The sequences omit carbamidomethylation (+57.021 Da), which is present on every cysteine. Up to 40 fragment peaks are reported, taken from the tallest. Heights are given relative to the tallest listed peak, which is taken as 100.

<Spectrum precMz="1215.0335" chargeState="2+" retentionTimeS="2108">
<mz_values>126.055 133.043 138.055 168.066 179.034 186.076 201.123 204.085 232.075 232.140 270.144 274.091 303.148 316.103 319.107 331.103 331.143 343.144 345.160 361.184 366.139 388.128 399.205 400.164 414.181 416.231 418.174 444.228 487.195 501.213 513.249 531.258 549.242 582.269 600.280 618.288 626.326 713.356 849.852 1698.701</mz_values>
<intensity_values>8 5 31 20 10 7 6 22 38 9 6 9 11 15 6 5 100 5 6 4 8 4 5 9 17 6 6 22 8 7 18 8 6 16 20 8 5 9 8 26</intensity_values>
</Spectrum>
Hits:
1. CAVISSIPGGNSSTFQCNGMEGR [0.90]
Monoisotopic mass: 2428.0570 Da; Species: Salmo salar; Precursor neutral mass: 2428.052 Da; Stretches of unproven order: C1-A2, P8-N18, G19-M20, G22-R23
Peak annotations:
ion	m/z
a1	133.043
int. IS	201.123
b2	232.075
y2	232.140
a3	303.148
b3	331.143
y3	361.184
a4	416.231
b4	444.228
b5-H2O	513.249
b5	531.258
y5	549.242
b6-H2O	600.280
b6	618.288
b7-H2O	713.356
y16 2+	849.852
y16	1698.701

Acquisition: Taxon: Salmo salar. The sample: material: blood serum. For digestion, trypsin was used. Acquired on Q Exactive with HCD.